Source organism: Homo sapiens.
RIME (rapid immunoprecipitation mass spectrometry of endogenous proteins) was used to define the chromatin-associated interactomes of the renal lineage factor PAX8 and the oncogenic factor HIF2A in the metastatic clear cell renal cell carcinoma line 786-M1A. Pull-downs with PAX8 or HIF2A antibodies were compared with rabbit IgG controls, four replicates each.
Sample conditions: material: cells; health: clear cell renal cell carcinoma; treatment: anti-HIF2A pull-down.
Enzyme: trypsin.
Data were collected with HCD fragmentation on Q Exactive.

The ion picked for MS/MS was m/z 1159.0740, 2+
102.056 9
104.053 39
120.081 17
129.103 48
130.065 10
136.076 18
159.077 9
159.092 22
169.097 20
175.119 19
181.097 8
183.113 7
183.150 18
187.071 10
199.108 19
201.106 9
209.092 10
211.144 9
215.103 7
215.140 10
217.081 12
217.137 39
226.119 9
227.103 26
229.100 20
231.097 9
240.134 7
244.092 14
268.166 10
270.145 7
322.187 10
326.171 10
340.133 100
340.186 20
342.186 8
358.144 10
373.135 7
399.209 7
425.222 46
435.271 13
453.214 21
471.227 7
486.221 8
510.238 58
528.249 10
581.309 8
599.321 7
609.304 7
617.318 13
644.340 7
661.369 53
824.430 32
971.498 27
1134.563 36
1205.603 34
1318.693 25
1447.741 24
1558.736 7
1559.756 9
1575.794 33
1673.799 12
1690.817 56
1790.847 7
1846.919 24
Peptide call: EPMIGVN[+0.9840]QELAYFYPELFR
Match confidence: 98%
Formula: C109H157N23O31S
Calculated monoisotopic mass: 2316.1137 Da
Error: +8.5 ppm
Intensity explained: 70%
Bonds covered: 16 of 18
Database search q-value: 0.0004
Protein: Alpha-S1-casein (CSN1S1, P02662)
Protein positions: 148-166
Organism: Bos taurus
Measured neutral mass: 2316.133 Da
Residues whose order the peaks leave open: E1-P2, P15-E16
Peak annotations: a1 (102.056), Imm-M (104.053), Imm-F (120.081), Imm-Y (136.076), y1 (175.119), a2 (199.108), PM-CO internal (201.106), b2-H2O (209.092), VN[+0.9840] internal (215.103), b2 (227.103), PM internal (229.100), N[+0.9840]Q internal (244.092), y2 (322.187), b3-H2O (340.133), PEL internal (340.186), PMI internal (342.186), b3 (358.144), N[+0.9840]QE internal (373.135), PMIG internal (399.209), y3 (435.271), b4-H2O (453.214), b4 (471.227), N[+0.9840]QEL internal (486.221), b5-H2O (510.238), b5 (528.249), b6-H2O (609.304), y5-NH3 (644.340), y5 (661.369), y6 (824.430), y7 (971.498), y8 (1134.563), y9 (1205.603), y10 (1318.693), y11 (1447.741), y12 (1575.794), y13-NH3 (1673.799), y13 (1690.817), y15 (1846.919)